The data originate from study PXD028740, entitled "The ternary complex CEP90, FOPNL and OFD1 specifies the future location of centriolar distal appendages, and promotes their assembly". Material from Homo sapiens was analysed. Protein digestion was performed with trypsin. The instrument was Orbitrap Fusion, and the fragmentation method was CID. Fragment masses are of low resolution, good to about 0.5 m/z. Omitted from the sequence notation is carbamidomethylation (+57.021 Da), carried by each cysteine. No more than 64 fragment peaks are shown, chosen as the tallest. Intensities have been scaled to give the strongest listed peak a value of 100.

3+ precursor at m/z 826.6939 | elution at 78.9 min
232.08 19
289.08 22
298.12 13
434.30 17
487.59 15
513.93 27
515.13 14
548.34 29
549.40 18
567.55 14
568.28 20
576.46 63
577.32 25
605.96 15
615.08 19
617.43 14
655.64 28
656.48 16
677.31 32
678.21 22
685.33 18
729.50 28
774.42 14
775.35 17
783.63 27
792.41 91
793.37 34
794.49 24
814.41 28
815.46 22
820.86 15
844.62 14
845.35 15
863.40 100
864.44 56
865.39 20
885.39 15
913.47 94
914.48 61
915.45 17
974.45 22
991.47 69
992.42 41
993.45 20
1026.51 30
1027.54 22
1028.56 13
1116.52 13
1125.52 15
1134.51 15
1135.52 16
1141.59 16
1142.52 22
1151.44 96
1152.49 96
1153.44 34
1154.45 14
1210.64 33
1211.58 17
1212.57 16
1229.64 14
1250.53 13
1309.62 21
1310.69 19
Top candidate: IAAEGDQEVLDSVCQADENSDGR, near certain, 99%
Elemental formula: C97H156N30O44S
Calculated mass: 2477.0612 Da
Precursor error: -0.6 ppm
Share of listed intensity explained: 69%
Bond coverage: 15 of 22
Source protein: M-phase phosphoprotein 8 (MPHOSPH8, Q99549)
Protein positions: 506-528
Precursor neutral mass: 2477.060 Da
Peptide ends: one end was not made by the enzyme
Order taken from the database: I1-Q7, S20-D21
Ion assignments:
232.08 19 y2
289.08 22 none
298.12 13 none
434.30 17 y4
487.59 15 none
513.93 27 none
515.13 14 none
548.34 29 y5
549.40 18 none
567.55 14 none
568.28 20 none
576.46 63 y10++
577.32 25 none
605.96 15 b12-H2O++
615.08 19 b12++
617.43 14 none
655.64 28 none
656.48 16 none
677.31 32 y6
678.21 22 none
685.33 18 b7
729.50 28 none
774.42 14 y14-H2O++ or y7-H2O
775.35 17 y7-NH3
783.63 27 y14++
792.41 91 y7
793.37 34 y7 13C
794.49 24 none
814.41 28 b8
815.46 22 none
820.86 15 parent-H2O+++
844.62 14 none
845.35 15 y8-H2O
863.40 100 y8
864.44 56 y8 13C
865.39 20 none
885.39 15 none
913.47 94 b9
914.48 61 b9 13C
915.45 17 none
974.45 22 y9-NH3
991.47 69 y9
992.42 41 y9 13C
993.45 20 none
1026.51 30 b10
1027.54 22 b10 13C
1028.56 13 none
1116.52 13 none
1125.52 15 none
1134.51 15 none
1135.52 16 none
1141.59 16 b11
1142.52 22 none
1151.44 96 y10
1152.49 96 b22++
1153.44 34 none
1154.45 14 none
1210.64 33 b12-H2O
1211.58 17 b12-H2O 13C
1212.57 16 none
1229.64 14 none
1250.53 13 y11
1309.62 21 b13-H2O
1310.69 19 b13-H2O 13C